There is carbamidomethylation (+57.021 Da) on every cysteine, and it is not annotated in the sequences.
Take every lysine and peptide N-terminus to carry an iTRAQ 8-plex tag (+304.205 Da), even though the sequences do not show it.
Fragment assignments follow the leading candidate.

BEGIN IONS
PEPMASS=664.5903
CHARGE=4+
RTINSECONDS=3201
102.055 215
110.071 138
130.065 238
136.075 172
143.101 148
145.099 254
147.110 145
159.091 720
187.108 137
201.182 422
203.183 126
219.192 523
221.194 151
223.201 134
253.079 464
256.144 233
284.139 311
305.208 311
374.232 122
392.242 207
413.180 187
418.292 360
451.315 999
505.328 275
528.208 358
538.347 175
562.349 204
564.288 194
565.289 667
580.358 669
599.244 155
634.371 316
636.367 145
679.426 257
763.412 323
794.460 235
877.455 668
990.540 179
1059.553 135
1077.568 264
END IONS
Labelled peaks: 451.315 is y1, 159.091 is imm(W), 580.358 is y2, 877.455 is b5, 528.208 is internal PWED, 763.412 is b4, 634.371 is b3, 284.139 is internal PW, 505.328 is b2, 1077.568 is b7, 679.426 is y3, 794.460 is y4, 256.144 is internal PW-CO, 102.055 is imm(E), 392.242 is b1, 562.349 is y2-H2O, 413.180 is internal PWE, 990.540 is b6, 599.244 is internal PWEDA, 1059.553 is b7-H2O
Hits:
  SIEENLSPWEDAWDVEK | near certain, 99%
PTMs: only the fixed ones
Formula: C105[13C]14H179N27[15N]2O39
Mass error: -0.2 ppm
Backbone bonds with an ion: 11 of 16
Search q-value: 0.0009
Source protein: Phosphoglucomutase-2 (C7M84_010926, A0A3R7QKZ5)
Protein positions: 187-203
Organism: Penaeus vannamei

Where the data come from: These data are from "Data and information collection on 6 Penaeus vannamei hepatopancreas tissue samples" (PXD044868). Sample origin: Penaeus vannamei. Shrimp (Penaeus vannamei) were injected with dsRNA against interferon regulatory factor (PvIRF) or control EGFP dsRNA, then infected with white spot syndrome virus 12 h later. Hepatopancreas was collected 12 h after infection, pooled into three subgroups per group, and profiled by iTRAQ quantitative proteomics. The sample: material: hepatopancreas; treatment: white spot syndrome virus infection; time: 12 h post infection. Proteolysis was carried out with trypsin. Acquisition was done on Q Exactive HF.